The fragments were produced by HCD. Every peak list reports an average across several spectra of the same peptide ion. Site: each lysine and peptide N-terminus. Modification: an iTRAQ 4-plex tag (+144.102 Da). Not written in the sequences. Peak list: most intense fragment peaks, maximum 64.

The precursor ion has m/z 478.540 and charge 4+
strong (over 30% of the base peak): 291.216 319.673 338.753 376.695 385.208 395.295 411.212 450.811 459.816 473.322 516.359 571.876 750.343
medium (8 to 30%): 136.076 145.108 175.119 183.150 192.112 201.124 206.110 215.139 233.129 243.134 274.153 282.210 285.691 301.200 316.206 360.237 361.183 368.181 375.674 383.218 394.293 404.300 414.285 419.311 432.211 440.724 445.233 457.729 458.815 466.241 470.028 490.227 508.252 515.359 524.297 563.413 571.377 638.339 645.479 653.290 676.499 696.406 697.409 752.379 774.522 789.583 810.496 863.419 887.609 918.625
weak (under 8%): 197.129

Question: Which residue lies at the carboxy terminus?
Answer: The residue is lysine (K).

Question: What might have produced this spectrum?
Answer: EHLNNQLEILKK (confidence 99%)

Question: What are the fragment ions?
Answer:
- y1, 291.216
- y2, 563.413
- y2^2+, 282.210
- y3, 676.499
- y3^2+, 338.753
- y4, 789.583
- y4^2+, 395.295
- y5, 918.625
- y5^2+, 459.816
- y6^2+, 516.359
- b1, 274.153
- b2, 411.212
- b2^2+, 206.110
- b3, 524.297
- b4, 638.339
- b4^2+, 319.673
- b5, 752.379
- b5^2+, 376.695
- b6^2+, 440.724
- y5-H2O^2+, 450.811
- y7-H2O^2+, 571.377
- y7-NH3^2+, 571.876
- y11-H2O^2+, 810.496
- b5-NH3^2+, 368.181
- b6-NH3, 863.419
- b6-NH3^2+, 432.211
- a2, 383.218
- internal-LE-CO, 215.139
- internal-LE, 243.134
- whole tag, 145.108